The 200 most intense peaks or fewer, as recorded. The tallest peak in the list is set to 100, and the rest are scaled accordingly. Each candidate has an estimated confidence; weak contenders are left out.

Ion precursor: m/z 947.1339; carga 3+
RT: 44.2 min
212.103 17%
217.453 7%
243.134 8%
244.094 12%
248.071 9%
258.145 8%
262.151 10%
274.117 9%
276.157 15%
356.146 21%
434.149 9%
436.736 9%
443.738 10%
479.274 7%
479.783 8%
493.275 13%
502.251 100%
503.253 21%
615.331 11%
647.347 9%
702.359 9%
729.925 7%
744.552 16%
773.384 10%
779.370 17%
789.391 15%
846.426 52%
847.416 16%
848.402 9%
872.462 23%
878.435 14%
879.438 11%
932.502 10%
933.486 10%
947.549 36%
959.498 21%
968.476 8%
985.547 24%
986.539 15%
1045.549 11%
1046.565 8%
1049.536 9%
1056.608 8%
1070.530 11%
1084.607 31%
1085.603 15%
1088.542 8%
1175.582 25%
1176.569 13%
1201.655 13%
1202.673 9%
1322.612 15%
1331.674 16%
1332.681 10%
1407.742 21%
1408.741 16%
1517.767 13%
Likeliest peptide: VLDRYPQLVC(+57.02)SWFSEIGSSLPEEK
ID confidence: 0.99
Formula: C128H195N31O40S; Monoisotopic mass: 2838.3898 Da; Bonds covered: 15 of 23; Protein: Alpha-galactosidase (TGRH88_003420, A0A7J6KDS8); Species: Toxoplasma gondii; Order not fixed by the main ion series: V1-Y5, P6-Q7, C10-S11, P21-E22, E23-K24
Ions assigned:
276.157,y(2)
502.251,y(4)
615.331,y(5)
702.359,y(6)
789.391,y(7)
846.426,y(8)
959.498,y(9)
1088.542,y(10)
1175.582,y(11)
647.347,b(5)
872.462,b(7)
436.736,b(7)++
985.547,b(8)
493.275,b(8)++
1084.607,b(9)
1331.674,b(11)
1517.767,b(12)
258.145,y(2)-H2O
1070.530,y(10)-H2O
243.134,EI internal
248.071,C(+57.02)S internal
274.117,SW internal
356.146,PEE internal
434.149,C(+57.02)SW internal
503.253,y(4) iso1
1085.603,b(9) iso1
1332.681,b(11) iso1

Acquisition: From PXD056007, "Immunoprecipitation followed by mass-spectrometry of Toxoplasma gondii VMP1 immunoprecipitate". The sample analysed here came from Toxoplasma gondii RH. Digest: trypsin. These are HCD spectra acquired on Q Exactive HF.